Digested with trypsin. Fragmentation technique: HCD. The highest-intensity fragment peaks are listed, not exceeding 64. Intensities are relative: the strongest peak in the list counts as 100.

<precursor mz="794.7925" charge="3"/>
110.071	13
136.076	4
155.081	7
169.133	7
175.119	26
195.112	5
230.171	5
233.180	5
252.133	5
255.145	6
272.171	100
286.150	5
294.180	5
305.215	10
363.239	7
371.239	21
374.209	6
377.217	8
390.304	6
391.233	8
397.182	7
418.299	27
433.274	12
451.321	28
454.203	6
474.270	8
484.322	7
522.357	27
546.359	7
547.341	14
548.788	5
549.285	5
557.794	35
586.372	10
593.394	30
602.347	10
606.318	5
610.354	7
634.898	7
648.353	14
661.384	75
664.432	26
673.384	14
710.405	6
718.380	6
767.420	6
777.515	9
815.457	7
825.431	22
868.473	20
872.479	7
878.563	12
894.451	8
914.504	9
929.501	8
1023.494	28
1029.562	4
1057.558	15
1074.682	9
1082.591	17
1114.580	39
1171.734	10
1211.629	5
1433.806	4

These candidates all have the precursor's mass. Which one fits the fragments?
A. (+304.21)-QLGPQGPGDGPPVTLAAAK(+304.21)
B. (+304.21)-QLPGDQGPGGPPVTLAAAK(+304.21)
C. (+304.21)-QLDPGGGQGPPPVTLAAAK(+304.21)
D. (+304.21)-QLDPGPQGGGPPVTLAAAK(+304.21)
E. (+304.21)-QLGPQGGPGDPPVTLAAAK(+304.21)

C, peptide (+304.21)-QLDPGGGQGPPPVTLAAAK(+304.21).

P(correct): 0.99
Annotation:
| m/z | ion |
|---|---|
| 252.133 | internal GPP |
| 294.180 | internal PPV |
| 305.215 | cleaved tag |
| 391.233 | internal PPPV |
| 397.182 | internal PGGGQ |
| 433.274 | b1 |
| 451.321 | y1 |
| 454.203 | internal PGGGQG |
| 522.357 | y2 |
| 546.359 | b2 |
| 586.372 | y9(2+) |
| 593.394 | y3 |
| 634.898 | y10(2+) |
| 661.384 | b3 |
| 664.432 | y4 |
| 777.515 | y5 |
| 815.457 | b5 |
| 872.479 | b6 |
| 878.563 | y6 |
| 929.501 | b7 |
| 1029.562 | a8 |
| 1057.558 | b8 |
| 1074.682 | y8 |
| 1114.580 | b9 |
| 1171.734 | y9 |
| 1211.629 | b10 |